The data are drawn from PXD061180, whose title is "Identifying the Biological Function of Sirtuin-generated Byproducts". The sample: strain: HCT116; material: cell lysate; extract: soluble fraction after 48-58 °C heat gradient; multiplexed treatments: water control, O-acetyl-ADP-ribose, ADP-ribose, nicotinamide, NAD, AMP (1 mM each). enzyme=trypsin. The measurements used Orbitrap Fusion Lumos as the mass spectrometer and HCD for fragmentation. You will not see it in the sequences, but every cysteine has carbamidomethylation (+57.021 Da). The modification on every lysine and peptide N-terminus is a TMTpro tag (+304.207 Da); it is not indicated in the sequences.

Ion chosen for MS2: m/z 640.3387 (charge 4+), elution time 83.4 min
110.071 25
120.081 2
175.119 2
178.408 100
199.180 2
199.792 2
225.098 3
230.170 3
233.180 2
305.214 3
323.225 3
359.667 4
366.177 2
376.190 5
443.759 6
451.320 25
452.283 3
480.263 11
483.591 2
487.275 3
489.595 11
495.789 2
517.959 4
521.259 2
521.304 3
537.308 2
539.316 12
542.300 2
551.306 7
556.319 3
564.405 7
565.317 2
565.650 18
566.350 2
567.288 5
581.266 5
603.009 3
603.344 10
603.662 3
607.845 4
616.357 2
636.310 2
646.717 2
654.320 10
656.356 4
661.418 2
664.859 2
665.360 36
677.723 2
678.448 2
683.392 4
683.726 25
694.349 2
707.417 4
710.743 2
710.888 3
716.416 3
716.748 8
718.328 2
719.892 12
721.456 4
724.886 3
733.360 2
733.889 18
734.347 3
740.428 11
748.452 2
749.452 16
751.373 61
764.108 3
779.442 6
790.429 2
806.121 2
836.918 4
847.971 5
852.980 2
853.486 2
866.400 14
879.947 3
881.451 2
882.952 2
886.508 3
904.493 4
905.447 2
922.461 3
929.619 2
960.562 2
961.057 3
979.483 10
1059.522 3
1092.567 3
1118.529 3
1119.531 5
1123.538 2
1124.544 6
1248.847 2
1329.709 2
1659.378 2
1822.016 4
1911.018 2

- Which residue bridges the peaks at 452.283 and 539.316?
  The match is serine (S): gap 87.033, residue mass 87.032.

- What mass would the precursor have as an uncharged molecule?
  That works out to 2557.326 Da: (m/z − 1.00728) × 4.

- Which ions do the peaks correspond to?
  175.119 = y1 +R, 567.288 = y5, 654.320 = y6 +S, 751.373 = y7 +P, 376.190 = y7^2+, 866.400 = y8 +D, 979.483 = y9 +L, 1092.567 = y10 +L, 836.918 = y15^2+, 905.447 = y16^2+ +H, 452.283 = b1 +F, 539.316 = b2 +S, 749.452 = b4 +PI, 886.508 = b5 +H, 443.759 = b5^2+, 487.275 = b6^2+ +S, 551.306 = b7^2+ +Q, 607.845 = b8^2+ +L, 1329.709 = b9 +D, 665.360 = b9^2+, 733.889 = b10^2+ +H, 489.595 = b10^3+, 790.429 = b11^2+ +L, 904.493 = b13^2+ +LD, 636.310 = y6-H2O, 733.360 = y7-H2O, 734.347 = y7-NH3, 521.304 = b2-H2O, 542.300 = b7-H2O^2+, 656.356 = b9-H2O^2+, 724.886 = b10-H2O^2+, 721.456 = a4, 225.098 = HS internal, 366.177 = LDH internal, 110.071 = immonium H, 120.081 = immonium F, 305.214 = whole tag

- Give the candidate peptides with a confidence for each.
  FSPIHSQLDHLLDPSSFTGR 99%

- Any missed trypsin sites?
  No, none.

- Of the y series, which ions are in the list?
  y1, y5, y6, y7, y8, y9, y10, y15 and y16.